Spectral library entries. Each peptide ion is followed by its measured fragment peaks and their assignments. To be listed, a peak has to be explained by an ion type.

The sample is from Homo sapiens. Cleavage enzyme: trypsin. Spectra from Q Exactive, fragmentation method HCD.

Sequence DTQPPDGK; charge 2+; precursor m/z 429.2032
129.1022 (Intensität 0.21) [y1-H2O+]
130.0859 (Intensität 0.07) [y1-NH3+]
147.1127 (Intensität 0.08) [y1+]
186.1234 (Intensität 0.06) [y2-H2O+]
189.0867 (Intensität 0.26) [a2+]
199.0713 (Intensität 0.43) [b2-H2O+]
204.1342 (Intensität 0.30) [y2+]
212.1027 (Intensität 0.05) [int. TQ-H2O]
213.0870 (Intensität 0.06) [int. PD]
217.0819 (Intensität 0.11) [b2+]
226.1182 (Intensität 0.04) [int. QP]
230.1137 (Intensität 0.03) [int. TQ]
270.1062 (Intensität 0.03) [int. PDG]
310.1396 (Intensität 0.08) [int. PPD]
312.1609 (Intensität 0.10) [y6-H2O++]
319.1604 (Intensität 0.09) [y3+]
327.1301 (Intensität 0.14) [b3-H2O+]
367.1623 (Intensität 0.03) [int. PPDG]
398.2014 (Intensität 0.08) [y4-H2O+]
416.2134 (Intensität 0.41) [y4+]
495.2590 (Intensität 0.10) [y5-H2O+]
513.2667 (Intensität 1.00) [y5+]
623.3122 (Intensität 0.05) [y6-H2O+]
624.3016 (Intensität 0.13) [y6-NH3+]
Confidence in the match: 99%

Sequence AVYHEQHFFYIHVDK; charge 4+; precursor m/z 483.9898
120.0807 (Intensität 1.00) [immonium F]
129.1020 (Intensität 0.32) [y1-H2O+]
130.0860 (Intensität 0.19) [y1-NH3+]
136.0757 (Intensität 0.83) [immonium Y]
143.1178 (Intensität 0.89) [a2+]
147.1126 (Intensität 0.30) [y1+]
171.1125 (Intensität 0.19) [b2+]
209.1392 (Intensität 0.14) [int. HV-CO]
237.1343 (Intensität 0.17) [int. HV]
262.1395 (Intensität 0.33) [y2+]
267.1095 (Intensität 0.16) [int. HE]
273.1339 (Intensität 0.11) [int. YH-CO]
301.1295 (Intensität 0.36) [int. YH]
352.1634 (Intensität 0.12) [int. HVD]
361.2091 (Intensität 0.25) [y3+]
395.1655 (Intensität 0.17) [int. HEQ]
414.2100 (Intensität 0.15) [int. YIH]
430.1723 (Intensität 0.14) [int. YHE]
433.2017 (Intensität 0.12) [b7++]
441.4647 (Intensität 0.10) [y13++++]
498.2664 (Intensität 0.29) [y4+]
506.7352 (Intensität 0.10) [b8++]
532.2260 (Intensität 0.11) [int. HEQH]
533.9265 (Intensität 0.17) [y12+++]
611.3522 (Intensität 0.10) [y5+]
774.4153 (Intensität 0.24) [y6+]
921.4860 (Intensität 0.22) [y7+]
Confidence in the match: 99%

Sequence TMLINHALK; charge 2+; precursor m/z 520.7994
129.1021 (Intensität 0.46) [y1-H2O+]
130.0860 (Intensität 0.20) [y1-NH3+]
147.1127 (Intensität 0.49) [y1+]
205.1005 (Intensität 0.70) [a2+]
233.0952 (Intensität 0.42) [b2+]
242.1859 (Intensität 0.15) [y2-H2O+]
260.1968 (Intensität 1.00) [y2+]
323.1449 (Intensität 0.13) [int. NHA]
436.2309 (Intensität 0.15) [int. INHA]
450.2812 (Intensität 0.08) [y4-H2O+]
468.2917 (Intensität 0.10) [y4+]
582.3348 (Intensität 0.23) [y5+]
695.4186 (Intensität 0.27) [y6+]
808.5030 (Intensität 0.40) [y7+]
Confidence in the match: 99%

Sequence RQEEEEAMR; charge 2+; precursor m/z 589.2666
157.1080 (Intensität 0.20) [y1-H2O+]
158.0922 (Intensität 0.12) [y1-NH3+]
175.1186 (Intensität 0.63) [y1+]
289.1336 (Intensität 0.12) [y2-NH3+]
306.1587 (Intensität 0.04) [y2+]
360.1666 (Intensität 0.05) [y3-NH3+]
377.1972 (Intensität 0.22) [y3+]
386.2128 (Intensität 0.03) [a3+]
414.2078 (Intensität 0.06) [b3+]
506.2385 (Intensität 0.10) [y4+]
526.2245 (Intensität 0.03) [b4-NH3+]
543.2510 (Intensität 0.06) [b4+]
580.2609 (Intensität 0.08) [parent-H2O++]
580.7523 (Intensität 1.00) [parent-NH3++]
635.2805 (Intensität 0.08) [y5+]
644.2979 (Intensität 0.05) [a5+]
672.2931 (Intensität 0.14) [b5+]
764.3291 (Intensität 0.12) [y6+]
773.3390 (Intensität 0.10) [a6+]
784.3045 (Intensität 0.09) [b6-NH3+]
801.3364 (Intensität 0.33) [b6+]
844.3827 (Intensität 0.05) [a7+]
855.3438 (Intensität 0.07) [b7-NH3+]
872.3699 (Intensität 0.23) [b7+]
893.3613 (Intensität 0.13) [y7+]
975.4237 (Intensität 0.18) [a8+]
986.3884 (Intensität 0.07) [b8-NH3+]
1003.4101 (Intensität 0.20) [b8+]
1021.4258 (Intensität 0.24) [y8+]
Confidence in the match: 99%